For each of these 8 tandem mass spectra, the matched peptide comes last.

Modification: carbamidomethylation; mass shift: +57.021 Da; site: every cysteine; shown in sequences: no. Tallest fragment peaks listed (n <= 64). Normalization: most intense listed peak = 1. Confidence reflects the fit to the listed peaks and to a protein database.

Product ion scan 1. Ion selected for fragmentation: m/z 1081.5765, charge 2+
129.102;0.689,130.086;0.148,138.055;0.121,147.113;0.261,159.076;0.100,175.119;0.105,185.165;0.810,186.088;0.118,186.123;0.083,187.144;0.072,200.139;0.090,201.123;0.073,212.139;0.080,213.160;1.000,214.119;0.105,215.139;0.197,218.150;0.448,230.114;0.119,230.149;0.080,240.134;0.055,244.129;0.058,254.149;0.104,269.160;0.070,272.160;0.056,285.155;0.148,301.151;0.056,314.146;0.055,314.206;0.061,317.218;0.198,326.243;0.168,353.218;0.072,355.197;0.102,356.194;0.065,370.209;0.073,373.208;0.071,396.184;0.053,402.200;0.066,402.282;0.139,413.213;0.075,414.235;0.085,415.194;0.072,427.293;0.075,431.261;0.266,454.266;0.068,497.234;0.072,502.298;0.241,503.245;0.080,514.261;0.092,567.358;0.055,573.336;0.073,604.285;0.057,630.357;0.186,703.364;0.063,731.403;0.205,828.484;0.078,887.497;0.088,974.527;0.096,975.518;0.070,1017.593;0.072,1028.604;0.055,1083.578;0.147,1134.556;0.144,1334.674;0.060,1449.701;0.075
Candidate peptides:
- IVLTGTKDTVCSGVTGAANVAK	99%
Chemical formula: C91H160N26O32S
Share of listed intensity explained: 81%
Taxon: Homo sapiens
Annotation:
129.102 → y1-H2O
130.086 → y1-NH3
147.113 → y1
159.076 → TG internal
185.165 → a2
186.088 → AN internal
186.123 → NV-CO internal
187.144 → LT-CO internal
200.139 → y2-H2O
201.123 → y2-NH3
212.139 → TK-H2O internal
213.160 → b2
214.119 → NV internal
215.139 → LT internal
218.150 → y2
230.114 → TGA internal
230.149 → TK internal
244.129 → KD internal
254.149 → LTG-H2O internal
272.160 → LTG internal
285.155 → ANV internal
301.151 → TGAA internal
314.146 → GAAN internal
314.206 → VLT internal
317.218 → y3
326.243 → b3
356.194 → AANV internal
373.208 → LTGT internal
402.200 → GTKD internal
414.235 → y4-NH3
427.293 → b4
431.261 → y4
502.298 → y5
573.336 → y6
630.357 → y7
731.403 → y8
828.484 → b8
887.497 → y10
974.527 → y11
1028.604 → b10
1134.556 → y12
1334.674 → y14
1449.701 → y15

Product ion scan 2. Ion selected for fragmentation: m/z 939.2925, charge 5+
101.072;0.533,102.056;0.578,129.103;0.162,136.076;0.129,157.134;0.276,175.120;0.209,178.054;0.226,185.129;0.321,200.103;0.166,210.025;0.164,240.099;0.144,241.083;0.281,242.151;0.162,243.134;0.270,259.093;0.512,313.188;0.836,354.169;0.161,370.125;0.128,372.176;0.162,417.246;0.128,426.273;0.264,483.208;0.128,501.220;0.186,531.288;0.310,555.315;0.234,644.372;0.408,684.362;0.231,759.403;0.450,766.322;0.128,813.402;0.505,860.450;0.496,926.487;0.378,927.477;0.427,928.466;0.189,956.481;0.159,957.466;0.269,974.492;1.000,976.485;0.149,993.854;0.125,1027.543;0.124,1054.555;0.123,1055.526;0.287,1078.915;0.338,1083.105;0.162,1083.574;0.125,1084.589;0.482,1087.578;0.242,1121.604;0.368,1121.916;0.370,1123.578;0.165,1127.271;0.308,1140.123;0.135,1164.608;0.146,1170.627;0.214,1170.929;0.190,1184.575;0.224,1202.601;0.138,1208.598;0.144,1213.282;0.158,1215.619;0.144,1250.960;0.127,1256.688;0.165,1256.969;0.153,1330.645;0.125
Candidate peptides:
- IAQLEEELEEEQGNTELINDRLKKANLQIDQINTDLNLER	99%
Chemical formula: C198H331N57O74
Share of listed intensity explained: 71%
Taxon: Homo sapiens
Annotation:
101.072 → imm. Q
102.056 → imm. E
157.134 → a2
175.120 → y1
185.129 → b2
200.103 → AQ internal
241.083 → EE-H2O internal
242.151 → QL internal
243.134 → LE internal
259.093 → EE internal
313.188 → b3
354.169 → LEE-H2O internal
372.176 → LEE internal
417.246 → y3
426.273 → b4
501.220 → LEEE internal
531.288 → y4
555.315 → b5
644.372 → y5
684.362 → b6
759.403 → y6
813.402 → b7
860.450 → y7
926.487 → b8
956.481 → y8-H2O
957.466 → y8-NH3
974.492 → y8
1055.526 → b9
1084.589 → y28 3+
1087.578 → y9
1121.604 → b29 3+
1127.271 → y29 3+
1184.575 → b10
1202.601 → b31 3+
1213.282 → y31 3+
1215.619 → y10
1330.645 → y11

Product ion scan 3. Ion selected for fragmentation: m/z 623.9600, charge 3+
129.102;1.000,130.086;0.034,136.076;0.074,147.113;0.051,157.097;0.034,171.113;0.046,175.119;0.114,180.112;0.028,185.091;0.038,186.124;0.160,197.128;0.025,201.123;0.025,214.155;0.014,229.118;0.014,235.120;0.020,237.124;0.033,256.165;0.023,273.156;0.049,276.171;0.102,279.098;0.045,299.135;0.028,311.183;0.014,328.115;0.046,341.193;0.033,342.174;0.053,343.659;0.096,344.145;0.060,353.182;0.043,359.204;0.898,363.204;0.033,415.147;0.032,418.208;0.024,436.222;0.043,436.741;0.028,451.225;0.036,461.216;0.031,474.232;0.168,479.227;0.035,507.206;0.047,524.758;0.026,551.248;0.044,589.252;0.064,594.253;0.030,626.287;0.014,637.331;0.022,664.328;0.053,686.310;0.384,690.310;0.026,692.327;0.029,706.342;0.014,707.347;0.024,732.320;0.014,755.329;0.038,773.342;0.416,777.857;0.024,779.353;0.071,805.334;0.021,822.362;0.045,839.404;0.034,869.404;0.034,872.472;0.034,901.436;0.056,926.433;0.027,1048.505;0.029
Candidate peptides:
- [+43.0058]-SGKYDLDFKSPDDPSR	99%
Chemical formula: C80H120N22O30
Share of listed intensity explained: 64%
Taxon: Homo sapiens
Annotation:
136.076 → imm. Y
157.097 → SP-CO internal
175.119 → y1
185.091 → SP internal
186.124 → GK internal
201.123 → DL-CO internal
229.118 → DL internal
276.171 → FK internal
279.098 → YD internal
299.135 → b3-NH3
328.115 → PDD internal
341.193 → y3-H2O
342.174 → y3-NH3
343.659 → y6 2+
344.145 → DLD internal
359.204 → y3
363.204 → FKS internal
415.147 → SPDD internal
451.225 → y8 2+
461.216 → b4-H2O
474.232 → y4
479.227 → b4
507.206 → YDLD internal
524.758 → y9 2+
589.252 → y5
594.253 → b5
686.310 → y6
690.310 → b6-NH3
755.329 → y7-H2O
773.342 → y7
777.857 → y13 2+
805.334 → b7-NH3
822.362 → b7
901.436 → y8
1048.505 → y9

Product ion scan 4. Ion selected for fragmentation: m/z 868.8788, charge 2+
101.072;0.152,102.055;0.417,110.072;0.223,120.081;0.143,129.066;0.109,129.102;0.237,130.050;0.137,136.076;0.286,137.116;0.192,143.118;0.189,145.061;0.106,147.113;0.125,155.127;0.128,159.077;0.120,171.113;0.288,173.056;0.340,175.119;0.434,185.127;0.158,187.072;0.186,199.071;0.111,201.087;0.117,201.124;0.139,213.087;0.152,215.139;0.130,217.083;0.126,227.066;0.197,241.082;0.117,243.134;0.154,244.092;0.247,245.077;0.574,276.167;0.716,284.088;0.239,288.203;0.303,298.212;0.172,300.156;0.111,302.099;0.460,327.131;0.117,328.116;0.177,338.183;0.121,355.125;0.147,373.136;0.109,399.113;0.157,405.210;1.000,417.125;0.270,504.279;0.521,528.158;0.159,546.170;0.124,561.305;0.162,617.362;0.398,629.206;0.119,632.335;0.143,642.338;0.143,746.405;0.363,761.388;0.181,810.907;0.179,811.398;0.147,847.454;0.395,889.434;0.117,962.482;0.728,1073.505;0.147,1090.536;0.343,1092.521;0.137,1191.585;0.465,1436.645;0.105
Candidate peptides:
- DGEDQ[+0.9840]TQDTELVETR	99%
Chemical formula: C68H109N19O34
Share of listed intensity explained: 65%
Annotation:
101.072 → imm. Q
102.055 → imm. E
145.061 → a2
159.077 → GE-CO internal
173.056 → b2
175.119 → y1
187.072 → GE internal
199.071 → DT-H2O internal
215.139 → EL-CO internal
217.083 → DT internal
227.066 → ED-H2O internal
243.134 → EL internal
244.092 → QD internal
245.077 → ED internal
276.167 → y2
284.088 → b3-H2O
302.099 → b3
399.113 → b4-H2O
405.210 → y3
417.125 → b4
504.279 → y4
528.158 → b5-H2O
546.170 → b5
617.362 → y5
629.206 → b6-H2O
746.405 → y6
847.454 → y7
962.482 → y8
1073.505 → y9-NH3
1090.536 → y9
1191.585 → y10

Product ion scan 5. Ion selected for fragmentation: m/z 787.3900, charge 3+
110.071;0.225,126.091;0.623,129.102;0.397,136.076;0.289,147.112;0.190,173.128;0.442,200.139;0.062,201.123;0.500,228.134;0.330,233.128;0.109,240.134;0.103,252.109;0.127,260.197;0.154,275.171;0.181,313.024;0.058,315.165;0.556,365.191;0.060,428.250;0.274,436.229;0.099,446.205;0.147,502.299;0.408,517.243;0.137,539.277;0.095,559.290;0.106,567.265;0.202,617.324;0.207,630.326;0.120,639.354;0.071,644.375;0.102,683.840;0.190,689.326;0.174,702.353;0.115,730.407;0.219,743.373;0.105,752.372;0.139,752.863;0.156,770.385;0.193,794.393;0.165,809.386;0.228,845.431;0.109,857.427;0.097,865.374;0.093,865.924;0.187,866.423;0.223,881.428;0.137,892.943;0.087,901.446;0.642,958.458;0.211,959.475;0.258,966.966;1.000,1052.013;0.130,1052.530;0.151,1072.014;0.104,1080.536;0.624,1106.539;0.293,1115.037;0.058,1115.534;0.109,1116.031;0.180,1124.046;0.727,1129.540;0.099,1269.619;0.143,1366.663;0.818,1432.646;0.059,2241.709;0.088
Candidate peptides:
- ISGK[+42.0106]MALNHPYFNDLDNQIK	90%
Chemical formula: C105H162N28O32S
Share of listed intensity explained: 82%
Taxon: Homo sapiens
Annotation:
110.071 → imm. H
126.091 → imm. K(ac)-NH3
129.102 → y1-H2O
136.076 → imm. Y
147.112 → y1
173.128 → a2
200.139 → GK[+42.0106]-CO internal
201.123 → b2
228.134 → GK[+42.0106] internal
240.134 → b3-H2O
252.109 → NH internal
260.197 → y2
315.165 → SGK[+42.0106] internal
365.191 → LNH internal
428.250 → b4
436.229 → ALNH internal
446.205 → SGK[+42.0106]M internal
502.299 → y4
559.290 → b5
617.324 → y5
630.326 → b6
683.840 → y11 2+
730.407 → y6
752.372 → y12 2+
809.386 → y13 2+
845.431 → y7
865.924 → y14 2+
866.423 → y14 2+ 13C
892.943 → y15-NH3 2+
901.446 → y15 2+
958.458 → y16-NH3 2+
959.475 → y8
966.966 → y16 2+
1052.013 → y17 2+
1072.014 → y18-NH3 2+
1080.536 → y18 2+
1106.539 → y9
1115.037 → y19-H2O 2+
1115.534 → y19-NH3 2+
1116.031 → y19-NH3 2+ 13C
1124.046 → y19 2+
1269.619 → y10
1366.663 → y11

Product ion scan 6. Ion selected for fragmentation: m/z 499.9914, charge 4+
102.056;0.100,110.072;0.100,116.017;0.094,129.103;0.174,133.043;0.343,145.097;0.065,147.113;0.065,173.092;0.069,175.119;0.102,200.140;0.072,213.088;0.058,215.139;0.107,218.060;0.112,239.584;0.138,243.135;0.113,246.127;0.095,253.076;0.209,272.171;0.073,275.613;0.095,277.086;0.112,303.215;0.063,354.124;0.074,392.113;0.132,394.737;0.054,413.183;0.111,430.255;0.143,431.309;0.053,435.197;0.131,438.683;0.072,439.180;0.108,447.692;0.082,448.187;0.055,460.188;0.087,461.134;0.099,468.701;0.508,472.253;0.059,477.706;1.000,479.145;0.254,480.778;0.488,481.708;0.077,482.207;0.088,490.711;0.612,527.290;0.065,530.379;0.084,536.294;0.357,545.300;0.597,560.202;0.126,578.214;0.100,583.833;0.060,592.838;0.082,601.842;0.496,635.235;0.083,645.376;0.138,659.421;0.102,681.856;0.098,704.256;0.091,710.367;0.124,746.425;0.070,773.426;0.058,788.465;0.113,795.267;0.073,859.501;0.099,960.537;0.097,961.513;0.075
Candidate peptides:
- M[+15.9949]EDSVGCLETAEEVKRK	99%
Chemical formula: C80H137N23O32S2
Share of listed intensity explained: 53%
Taxon: Homo sapiens
Annotation:
102.056 → imm. E
129.103 → y1-H2O
133.043 → imm. C(cam)
145.097 → TA-CO internal
147.113 → y1
173.092 → TA internal
213.088 → b2-CH4SO
215.139 → LE-CO internal
218.060 → GC internal
243.135 → LE internal
277.086 → b2
303.215 → y2
392.113 → b3
394.737 → y6 2+
430.255 → y7 2+
431.309 → y3
460.188 → GCLE internal
461.134 → b4-H2O
479.145 → b4
480.778 → y8 2+
530.379 → y4
536.294 → y9-H2O 2+
545.300 → y9 2+
560.202 → b5-H2O
578.214 → b5
592.838 → y10-H2O 2+
601.842 → y10 2+
635.235 → b6
659.421 → y5
681.856 → y11 2+
710.367 → y12 2+
788.465 → y6
795.267 → b7
859.501 → y7

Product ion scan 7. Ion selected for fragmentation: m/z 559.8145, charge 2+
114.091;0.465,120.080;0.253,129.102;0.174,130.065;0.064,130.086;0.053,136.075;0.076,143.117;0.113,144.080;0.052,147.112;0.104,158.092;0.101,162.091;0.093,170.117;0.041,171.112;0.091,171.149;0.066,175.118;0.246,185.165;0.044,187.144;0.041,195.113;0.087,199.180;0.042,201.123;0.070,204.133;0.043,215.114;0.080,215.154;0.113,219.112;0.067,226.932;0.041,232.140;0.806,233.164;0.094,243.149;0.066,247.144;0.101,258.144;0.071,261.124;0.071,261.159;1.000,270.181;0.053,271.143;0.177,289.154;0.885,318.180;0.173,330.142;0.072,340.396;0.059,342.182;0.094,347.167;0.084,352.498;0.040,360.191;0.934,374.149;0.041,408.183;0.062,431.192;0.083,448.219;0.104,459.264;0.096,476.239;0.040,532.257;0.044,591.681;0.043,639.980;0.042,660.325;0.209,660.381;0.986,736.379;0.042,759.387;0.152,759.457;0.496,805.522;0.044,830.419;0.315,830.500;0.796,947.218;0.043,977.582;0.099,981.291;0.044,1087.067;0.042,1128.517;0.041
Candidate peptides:
- [+42.0106]-VFAVVITDGR	99%
Chemical formula: C51H83N13O15
Share of listed intensity explained: 51%
Taxon: Homo sapiens
Annotation:
114.091 → a1
120.080 → imm. F
143.117 → AV-CO internal
158.092 → y1-NH3
171.112 → AV internal
175.118 → y1
215.114 → y2-NH3
219.112 → FA internal
232.140 → y2
261.159 → a2
270.181 → AVV internal
271.143 → b2-H2O
289.154 → b2
318.180 → FAV internal
330.142 → y3-NH3
342.182 → b3-H2O
347.167 → y3
360.191 → b3
431.192 → y4-NH3

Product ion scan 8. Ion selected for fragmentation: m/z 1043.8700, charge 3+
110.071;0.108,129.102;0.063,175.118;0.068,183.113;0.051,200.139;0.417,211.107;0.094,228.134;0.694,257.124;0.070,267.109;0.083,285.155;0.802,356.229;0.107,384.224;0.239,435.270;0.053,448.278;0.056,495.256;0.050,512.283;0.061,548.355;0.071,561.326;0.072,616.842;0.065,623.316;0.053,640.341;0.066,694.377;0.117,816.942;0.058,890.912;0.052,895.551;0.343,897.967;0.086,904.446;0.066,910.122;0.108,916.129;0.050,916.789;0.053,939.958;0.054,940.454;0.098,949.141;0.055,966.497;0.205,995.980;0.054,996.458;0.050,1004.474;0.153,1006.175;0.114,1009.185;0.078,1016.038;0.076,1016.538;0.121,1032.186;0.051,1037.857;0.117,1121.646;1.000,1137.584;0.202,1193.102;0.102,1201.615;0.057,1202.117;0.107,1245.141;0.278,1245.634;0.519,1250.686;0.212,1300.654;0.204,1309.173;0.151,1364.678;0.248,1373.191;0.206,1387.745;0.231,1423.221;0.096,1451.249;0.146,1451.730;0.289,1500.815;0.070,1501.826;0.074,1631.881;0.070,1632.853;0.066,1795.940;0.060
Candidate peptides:
- NLGVQQSQGWVHYMIHEPEPHILLFR picked at isotope +1	90%
Chemical formula: C144H214N40O37S
Share of listed intensity explained: 83%
Taxon: Homo sapiens
Annotation:
110.071 → imm. H
175.118 → y1
200.139 → a2
211.107 → b2-NH3
228.134 → b2
257.124 → QQ internal
267.109 → HE internal
285.155 → b3
356.229 → a4
384.224 → b4
435.270 → y3
448.278 → y7 2+
495.256 → b5-NH3
512.283 → b5
548.355 → y4
561.326 → y9 2+
616.842 → y10-H2O 2+
623.316 → b6-NH3
640.341 → b6
694.377 → y11 2+
895.551 → y7
897.967 → y14 2+
939.958 → b16 2+
940.454 → b16 2+ 13C
966.497 → y15 2+
1004.474 → b17 2+
1016.038 → y16 2+
1016.538 → y16 2+ 13C
1037.857 → p-NH3 3+
1121.646 → y9
1137.584 → y18 2+
1193.102 → y19-NH3 2+
1201.615 → y19 2+
1202.117 → y19 2+ 13C
1245.141 → y20 2+
1245.634 → y20 2+ 13C
1250.686 → y10
1300.654 → y21-NH3 2+
1364.678 → y22-NH3 2+
1373.191 → y22 2+
1387.745 → y11
1500.815 → y12
1501.826 → y12 13C
1631.881 → y13

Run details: The origin of the sample is Homo sapiens. Digestion: trypsin. Fragmented by HCD.